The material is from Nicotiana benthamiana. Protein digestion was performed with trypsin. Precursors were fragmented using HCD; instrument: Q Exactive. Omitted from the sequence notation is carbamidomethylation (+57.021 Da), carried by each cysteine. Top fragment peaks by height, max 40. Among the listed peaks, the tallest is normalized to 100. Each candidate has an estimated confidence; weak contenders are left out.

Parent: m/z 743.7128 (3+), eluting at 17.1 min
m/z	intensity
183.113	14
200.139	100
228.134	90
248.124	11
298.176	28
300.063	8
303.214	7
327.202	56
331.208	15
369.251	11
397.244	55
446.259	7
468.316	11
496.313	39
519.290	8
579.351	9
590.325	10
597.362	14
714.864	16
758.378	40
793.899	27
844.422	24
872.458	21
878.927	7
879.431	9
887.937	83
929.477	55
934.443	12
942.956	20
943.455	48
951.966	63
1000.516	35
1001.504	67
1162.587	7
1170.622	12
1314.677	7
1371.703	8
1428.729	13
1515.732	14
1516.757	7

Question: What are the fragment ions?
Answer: 303.21 y2, 519.29 y4, 590.33 y5, 872.46 y8, 929.48 y9, 1000.52 y10, 1170.62 y12, 1314.68 y14, 1371.70 y15, 1428.73 y16, 714.86 y16²⁺, 758.38 y17²⁺, 793.90 y18²⁺, 844.42 y19²⁺, 887.94 y20²⁺, 951.97 y21²⁺, 1001.50 y22²⁺, 228.13 b2, 327.20 b3, 878.93 y20-H2O²⁺, 879.43 y20-NH3²⁺, 942.96 y21-H2O²⁺, 943.46 y21-NH3²⁺, 200.14 a2

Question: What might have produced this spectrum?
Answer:
1) NLVQSTASGGGSGLAGPNAASERK (very high)

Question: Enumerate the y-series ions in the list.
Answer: y2, y4, y5, y8, y9, y10, y12, y14, y15, y16, y17, y18, y19, y20, y21 and y22.